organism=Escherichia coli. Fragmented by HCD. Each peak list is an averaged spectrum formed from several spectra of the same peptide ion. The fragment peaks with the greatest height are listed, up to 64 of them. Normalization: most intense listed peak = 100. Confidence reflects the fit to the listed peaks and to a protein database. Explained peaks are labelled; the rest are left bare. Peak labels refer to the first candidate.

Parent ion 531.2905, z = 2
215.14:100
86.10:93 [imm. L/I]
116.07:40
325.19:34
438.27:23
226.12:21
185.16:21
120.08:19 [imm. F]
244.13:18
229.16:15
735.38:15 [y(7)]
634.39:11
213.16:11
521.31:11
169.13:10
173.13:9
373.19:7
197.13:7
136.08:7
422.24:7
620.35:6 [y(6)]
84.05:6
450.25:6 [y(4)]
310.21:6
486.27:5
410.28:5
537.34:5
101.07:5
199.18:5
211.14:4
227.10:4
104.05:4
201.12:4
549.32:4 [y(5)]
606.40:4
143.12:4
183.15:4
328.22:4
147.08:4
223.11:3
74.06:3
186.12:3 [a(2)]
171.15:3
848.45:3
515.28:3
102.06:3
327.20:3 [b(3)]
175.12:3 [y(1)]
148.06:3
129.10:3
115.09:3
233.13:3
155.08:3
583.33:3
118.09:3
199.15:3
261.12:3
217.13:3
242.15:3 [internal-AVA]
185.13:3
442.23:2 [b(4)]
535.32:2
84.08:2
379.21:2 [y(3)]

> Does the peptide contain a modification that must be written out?
Yes, the peptide bears carbamylation on the N-terminus.

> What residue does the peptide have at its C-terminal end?
R (arginine).

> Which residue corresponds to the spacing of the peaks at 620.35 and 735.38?
The gap comes to 115.03. The residue that fits is aspartate (D), residue mass 115.03.

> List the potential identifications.
(carb)-GLIDAVAFGR [firm]

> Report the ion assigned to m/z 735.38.
m/z 735.38 is y(7): the last 7 residues (DAVAFGR), charge 1+.

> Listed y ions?
y1, y3, y4, y5, y6 and y7.